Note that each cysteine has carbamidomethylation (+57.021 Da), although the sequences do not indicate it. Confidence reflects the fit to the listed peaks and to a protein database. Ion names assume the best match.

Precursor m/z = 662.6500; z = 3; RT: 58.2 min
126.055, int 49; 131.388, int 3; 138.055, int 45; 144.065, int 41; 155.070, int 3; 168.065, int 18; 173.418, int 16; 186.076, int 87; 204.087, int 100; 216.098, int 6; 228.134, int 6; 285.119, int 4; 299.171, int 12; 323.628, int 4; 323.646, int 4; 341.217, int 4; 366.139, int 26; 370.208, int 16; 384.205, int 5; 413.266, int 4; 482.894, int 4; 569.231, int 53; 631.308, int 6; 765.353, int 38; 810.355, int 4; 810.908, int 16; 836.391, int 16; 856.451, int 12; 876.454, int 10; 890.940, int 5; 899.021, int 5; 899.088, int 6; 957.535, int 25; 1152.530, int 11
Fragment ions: 204.087 = HexNAc oxonium, 186.076 = HexNAc-H2O oxonium, 569.231 = y5, 138.055 = HexNAc fragment oxonium, 144.065 = HexNAc fragment oxonium, 765.353 = y7, 366.139 = HexHexNAc oxonium, 168.065 = HexNAc-2H2O oxonium, 810.908 = Y0++, 836.391 = y8, 370.208 = b4, 856.451 = b10, 299.171 = b3, 1152.530 = y12, 228.134 = b2, 285.119 = y5++
Peptide: VQAAVGTSAAPVPSDNH plus O-linked sugar of composition HexNAc1Hex1 (+365.132 Da), site not determined
Match confidence: high, 90%
Neutral mass: 1984.928 Da

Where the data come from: Sample origin: Homo sapiens. Serum digested with trypsin after RapiGest, reduction and alkylation; C18 cleanup; neuraminidase desialylation; Jacalin lectin weak affinity chromatography for T/Tn glycopeptides; high-pH fractionation; Orbitrap Fusion HCD DDA. Protein cleavage by trypsin. Acquired on Orbitrap Fusion with HCD.